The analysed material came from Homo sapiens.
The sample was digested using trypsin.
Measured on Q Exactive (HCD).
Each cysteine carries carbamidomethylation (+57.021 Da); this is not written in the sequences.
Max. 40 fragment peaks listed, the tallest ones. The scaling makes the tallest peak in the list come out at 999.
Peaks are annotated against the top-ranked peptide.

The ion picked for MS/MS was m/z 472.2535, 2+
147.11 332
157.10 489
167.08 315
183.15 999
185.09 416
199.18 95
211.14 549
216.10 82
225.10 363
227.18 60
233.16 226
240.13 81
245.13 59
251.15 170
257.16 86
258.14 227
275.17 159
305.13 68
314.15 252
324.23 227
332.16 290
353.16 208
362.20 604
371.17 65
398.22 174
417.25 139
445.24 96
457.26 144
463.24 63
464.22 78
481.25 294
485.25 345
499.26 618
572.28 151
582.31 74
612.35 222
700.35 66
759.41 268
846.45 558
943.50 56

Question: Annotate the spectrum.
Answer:
147.11  y1
157.10  a2
167.08  b2-18
185.09  b2
216.10  SQ internal
225.10  HS internal
251.15  IH internal
257.16  y2-18
258.14  y2-17
275.17  y2
314.15  b3-18
332.16  b3
353.16  HSQ internal
362.20  y3
398.22  FIH internal
417.25  a4
445.24  b4
463.24  precursor-18(2+)
481.25  y4-18
485.25  SFIH internal
499.26  y4
582.31  b5
612.35  y5
759.41  y6
846.45  y7
943.50  precursor

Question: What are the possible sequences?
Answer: PSFIHSQK, 0.99

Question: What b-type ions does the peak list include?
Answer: b2, b3, b4 and b5.